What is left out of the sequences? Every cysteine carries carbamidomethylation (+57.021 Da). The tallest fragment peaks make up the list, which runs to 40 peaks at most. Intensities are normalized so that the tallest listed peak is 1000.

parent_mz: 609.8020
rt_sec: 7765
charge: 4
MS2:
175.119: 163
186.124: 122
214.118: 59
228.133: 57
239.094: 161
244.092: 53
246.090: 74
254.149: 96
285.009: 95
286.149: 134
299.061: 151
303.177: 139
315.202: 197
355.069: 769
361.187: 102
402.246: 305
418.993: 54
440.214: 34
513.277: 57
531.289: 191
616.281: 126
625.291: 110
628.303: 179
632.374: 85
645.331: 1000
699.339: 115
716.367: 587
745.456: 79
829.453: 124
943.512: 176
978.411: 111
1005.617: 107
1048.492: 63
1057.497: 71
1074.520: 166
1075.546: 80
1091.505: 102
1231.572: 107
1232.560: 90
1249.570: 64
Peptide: GTLGEADKEFNSIMNLANEVQR - almost certain
Calculated mass: 2435.1751 Da; Precursor mass error: +1.6 ppm; Bond coverage: 9 of 21; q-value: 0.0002; Species: Mytilus edulis
Labelled peaks: 175.12 -> y1 | 303.18 -> y2 | 402.25 -> y3 | 531.29 -> y4 | 645.33 -> y5 | 716.37 -> y6 | 829.45 -> y7 | 1048.49 -> b10 | 1249.57 -> b12 | 625.29 -> b12^2 | 286.15 -> y2-NH3 | 513.28 -> y4-H2O | 628.30 -> y5-NH3 | 699.34 -> y6-NH3 | 254.15 -> b3-H2O | 440.21 -> b5-H2O | 616.28 -> b12-H2O^2 | 228.13 -> internal NL | 244.09 -> internal NE | 246.09 -> internal MN

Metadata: The material is from Mytilus edulis. The sample: material: digestive gland mitochondria; extract: phosphoprotein enrichment; treatment: hypoxia-reoxygenation (10 min anoxia, 15 min reoxygenation). Proteins were subjected to digestion with trypsin. Measurements were performed with Q Exactive as the instrument.